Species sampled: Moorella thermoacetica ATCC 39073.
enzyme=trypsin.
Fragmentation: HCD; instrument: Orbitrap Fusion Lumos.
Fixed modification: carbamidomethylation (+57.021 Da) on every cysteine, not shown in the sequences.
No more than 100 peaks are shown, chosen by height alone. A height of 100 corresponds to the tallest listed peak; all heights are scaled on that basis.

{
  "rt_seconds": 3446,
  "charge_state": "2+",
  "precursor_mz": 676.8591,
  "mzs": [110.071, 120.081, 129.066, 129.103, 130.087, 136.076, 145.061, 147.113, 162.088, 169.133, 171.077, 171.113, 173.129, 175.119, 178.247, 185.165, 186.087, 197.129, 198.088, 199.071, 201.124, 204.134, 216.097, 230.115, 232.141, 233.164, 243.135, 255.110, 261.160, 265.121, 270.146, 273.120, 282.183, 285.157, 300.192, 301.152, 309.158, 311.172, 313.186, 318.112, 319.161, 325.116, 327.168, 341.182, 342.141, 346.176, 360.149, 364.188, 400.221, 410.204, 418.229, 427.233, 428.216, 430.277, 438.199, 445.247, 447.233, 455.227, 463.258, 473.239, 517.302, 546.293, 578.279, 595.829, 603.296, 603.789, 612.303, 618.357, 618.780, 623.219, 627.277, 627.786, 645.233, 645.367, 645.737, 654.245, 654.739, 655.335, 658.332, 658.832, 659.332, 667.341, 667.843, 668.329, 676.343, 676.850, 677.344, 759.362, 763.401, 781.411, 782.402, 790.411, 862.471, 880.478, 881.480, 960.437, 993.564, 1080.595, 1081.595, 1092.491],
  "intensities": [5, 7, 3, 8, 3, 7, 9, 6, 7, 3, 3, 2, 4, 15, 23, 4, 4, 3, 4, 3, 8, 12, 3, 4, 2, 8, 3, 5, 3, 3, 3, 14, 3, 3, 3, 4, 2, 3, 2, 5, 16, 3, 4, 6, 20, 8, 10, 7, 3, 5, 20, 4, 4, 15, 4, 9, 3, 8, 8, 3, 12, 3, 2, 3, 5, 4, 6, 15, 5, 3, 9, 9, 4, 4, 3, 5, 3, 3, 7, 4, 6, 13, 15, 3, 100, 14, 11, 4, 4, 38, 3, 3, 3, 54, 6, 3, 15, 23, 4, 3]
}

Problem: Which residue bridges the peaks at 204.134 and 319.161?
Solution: Taking the difference yields 115.027, in agreement with aspartate (D), residue mass 115.027.

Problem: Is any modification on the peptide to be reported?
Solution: Nope.

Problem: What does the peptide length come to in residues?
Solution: Length: 13 residues.

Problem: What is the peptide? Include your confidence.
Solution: SGQSIVYTVVDGK (prob. 0.99)

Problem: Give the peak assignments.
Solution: 129.103 -> y1-H2O, 130.087 -> y1-NH3, 136.076 -> immonium Y, 145.061 -> b2, 147.113 -> y1, 173.129 -> int(SI-CO), 186.087 -> int(GQ), 198.088 -> int(QS-H2O), 201.124 -> int(SI), 204.134 -> y2, 216.097 -> int(QS), 255.110 -> b3-H2O, 265.121 -> int(YT), 273.120 -> b3, 282.183 -> int(SIV-H2O), 300.192 -> int(SIV), 301.152 -> y3-H2O, 319.161 -> y3, 342.141 -> b4-H2O, 346.176 -> int(VYT-H2O), 360.149 -> b4, 364.188 -> int(VYT), 400.221 -> y4-H2O, 418.229 -> y4, 455.227 -> b5-H2O, 463.258 -> int(SIVY), 473.239 -> b5, 517.302 -> y5, 595.829 -> y11-H2O(2+), 763.401 -> y7-H2O, 781.411 -> y7, 862.471 -> y8-H2O, 880.478 -> y8, 881.480 -> y8 iso1, 993.564 -> y9, 1080.595 -> y10, 1081.595 -> y10 iso1

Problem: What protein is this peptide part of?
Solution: Secretion protein HlyD (Moth_2370, Q2RFY7), residues 342 to 354 (shared; other genes: 2).

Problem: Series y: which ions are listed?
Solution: y1, y2, y3, y4, y5, y7, y8, y9 and y10.